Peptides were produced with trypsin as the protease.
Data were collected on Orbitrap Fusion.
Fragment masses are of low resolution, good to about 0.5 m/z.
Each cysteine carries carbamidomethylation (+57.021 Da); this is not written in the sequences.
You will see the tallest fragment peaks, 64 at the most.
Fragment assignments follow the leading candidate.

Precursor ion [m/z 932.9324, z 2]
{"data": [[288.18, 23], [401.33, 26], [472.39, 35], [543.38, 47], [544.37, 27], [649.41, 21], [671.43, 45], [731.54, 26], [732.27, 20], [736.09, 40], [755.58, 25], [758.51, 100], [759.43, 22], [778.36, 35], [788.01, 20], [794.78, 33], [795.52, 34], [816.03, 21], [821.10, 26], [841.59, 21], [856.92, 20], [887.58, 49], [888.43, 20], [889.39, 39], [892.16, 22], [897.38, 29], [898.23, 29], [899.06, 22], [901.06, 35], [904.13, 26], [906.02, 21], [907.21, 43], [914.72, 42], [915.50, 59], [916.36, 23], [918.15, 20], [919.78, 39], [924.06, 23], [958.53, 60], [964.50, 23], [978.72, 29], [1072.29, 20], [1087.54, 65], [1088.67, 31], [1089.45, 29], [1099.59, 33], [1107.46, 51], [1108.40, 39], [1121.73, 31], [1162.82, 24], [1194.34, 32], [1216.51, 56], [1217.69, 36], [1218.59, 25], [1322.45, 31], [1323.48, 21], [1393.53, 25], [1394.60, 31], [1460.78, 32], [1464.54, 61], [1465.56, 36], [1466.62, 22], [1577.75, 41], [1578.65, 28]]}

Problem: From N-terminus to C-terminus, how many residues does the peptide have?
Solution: It contains 16 residues.

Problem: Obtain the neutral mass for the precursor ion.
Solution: 1863.850 Da, where the mass equals 2 times (m/z − 1.00728).

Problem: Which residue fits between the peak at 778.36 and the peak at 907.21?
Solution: The observed gap, 128.85, agrees with the residue mass of glutamate (E), 129.04.

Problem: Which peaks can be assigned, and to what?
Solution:
m/z 288.18: y2
m/z 401.33: y3
m/z 472.39: y4
m/z 543.38: y5
m/z 671.43: y6
m/z 758.51: y7
m/z 887.58: y8
m/z 958.53: y9
m/z 1087.54: y10
m/z 1216.51: y11
m/z 1460.78: y13
m/z 794.78: y14++
m/z 649.41: b5
m/z 778.36: b6
m/z 907.21: b7
m/z 1107.46: b9
m/z 1194.34: b10
m/z 1322.45: b11
m/z 1393.53: b12
m/z 1464.54: b13
m/z 1577.75: b14
m/z 889.39: b7-H2O
m/z 924.06: precursor-H2O++
m/z 759.43: y7 13C
m/z 888.43: y8 13C
m/z 1088.67: y10 13C
m/z 1108.40: b9 13C
m/z 1217.69: y11 13C
m/z 1323.48: b11 13C
m/z 1465.56: b13 13C
m/z 1578.65: b14 13C

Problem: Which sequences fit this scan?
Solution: FEQDEEEAESQAAILR
P(correct): 99%